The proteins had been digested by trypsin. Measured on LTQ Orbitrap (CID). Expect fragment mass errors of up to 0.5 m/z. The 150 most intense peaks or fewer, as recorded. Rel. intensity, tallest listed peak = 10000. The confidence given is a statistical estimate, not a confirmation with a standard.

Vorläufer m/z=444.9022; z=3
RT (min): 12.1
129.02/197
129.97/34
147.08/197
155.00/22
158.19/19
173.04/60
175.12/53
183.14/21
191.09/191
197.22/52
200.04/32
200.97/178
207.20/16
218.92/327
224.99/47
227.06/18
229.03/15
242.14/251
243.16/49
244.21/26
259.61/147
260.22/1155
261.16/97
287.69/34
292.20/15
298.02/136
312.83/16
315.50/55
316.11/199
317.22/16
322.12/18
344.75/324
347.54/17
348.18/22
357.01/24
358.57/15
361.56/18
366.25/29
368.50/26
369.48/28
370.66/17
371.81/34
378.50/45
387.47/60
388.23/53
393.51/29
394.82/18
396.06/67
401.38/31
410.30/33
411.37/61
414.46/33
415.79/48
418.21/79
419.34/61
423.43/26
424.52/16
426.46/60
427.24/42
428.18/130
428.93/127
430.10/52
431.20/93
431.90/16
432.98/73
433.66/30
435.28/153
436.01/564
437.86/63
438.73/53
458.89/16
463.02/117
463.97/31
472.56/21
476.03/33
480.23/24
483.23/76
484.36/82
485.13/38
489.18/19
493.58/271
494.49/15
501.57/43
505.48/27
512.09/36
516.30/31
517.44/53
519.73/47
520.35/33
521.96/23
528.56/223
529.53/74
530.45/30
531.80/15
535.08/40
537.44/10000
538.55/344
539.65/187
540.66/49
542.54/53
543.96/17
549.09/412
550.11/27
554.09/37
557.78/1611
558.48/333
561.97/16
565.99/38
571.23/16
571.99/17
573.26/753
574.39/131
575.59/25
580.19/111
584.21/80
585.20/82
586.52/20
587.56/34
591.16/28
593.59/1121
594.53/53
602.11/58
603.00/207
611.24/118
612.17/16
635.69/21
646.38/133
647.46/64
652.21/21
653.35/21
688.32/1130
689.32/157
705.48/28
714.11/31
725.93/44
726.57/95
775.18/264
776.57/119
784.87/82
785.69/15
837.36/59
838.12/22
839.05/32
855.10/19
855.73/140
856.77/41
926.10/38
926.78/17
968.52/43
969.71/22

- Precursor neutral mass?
  Neutral mass: 1331.685 Da; formula: (m/z − 1.00728) × 3.

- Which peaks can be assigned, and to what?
  260.22: y2; 436.01: y7^2; 493.58: y8^2; 557.78: y9^2; 218.92: b2; 537.44: b9^2; 242.14: y2-H2O; 573.26: b5-H2O; 688.32: b6-NH3; 593.59: y10^2 or b10^2; 574.39: b5-H2O M+1; 689.32: b6-NH3 M+1

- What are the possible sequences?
  FAEDKNRPDLK (0.99)

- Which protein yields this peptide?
  L-fucose isomerase (fucI, B2UN39), residues 239 to 249.

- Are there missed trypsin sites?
  Yes: after K5 (1 in all).